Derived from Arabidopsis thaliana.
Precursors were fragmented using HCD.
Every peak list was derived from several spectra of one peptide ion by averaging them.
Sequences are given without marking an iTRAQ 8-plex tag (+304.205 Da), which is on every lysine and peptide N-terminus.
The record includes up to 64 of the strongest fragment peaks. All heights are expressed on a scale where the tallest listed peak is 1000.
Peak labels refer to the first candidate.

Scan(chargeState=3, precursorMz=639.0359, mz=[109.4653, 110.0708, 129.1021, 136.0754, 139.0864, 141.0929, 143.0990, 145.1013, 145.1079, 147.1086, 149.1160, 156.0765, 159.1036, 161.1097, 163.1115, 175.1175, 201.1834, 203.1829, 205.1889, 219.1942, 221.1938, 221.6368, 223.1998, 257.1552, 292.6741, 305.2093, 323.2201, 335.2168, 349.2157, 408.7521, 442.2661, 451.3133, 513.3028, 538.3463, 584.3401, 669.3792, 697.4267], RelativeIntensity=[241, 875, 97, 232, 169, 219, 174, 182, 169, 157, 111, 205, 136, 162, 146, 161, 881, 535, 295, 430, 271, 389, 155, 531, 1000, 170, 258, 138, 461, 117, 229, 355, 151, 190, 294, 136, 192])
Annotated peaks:
451.3133 → y1
538.3463 → y2
669.3792 → y3
442.2661 → b1
221.6368 → b1++
513.3028 → b2
257.1552 → b2++
584.3401 → b3
292.6741 → b3++
697.4267 → b4
349.2157 → b4++
110.0708 → imm(H)
305.2093 → intact tag
Proposed peptide: HAALFTSTIMSK [99%]
Molecular formula: C72[13C]14H143N21[15N]2O23S
Calculated mass: 1914.0858 Da
Cleavages seen: 7 of 11
Organism: Arabidopsis thaliana
Stretches of unproven order: F5-I9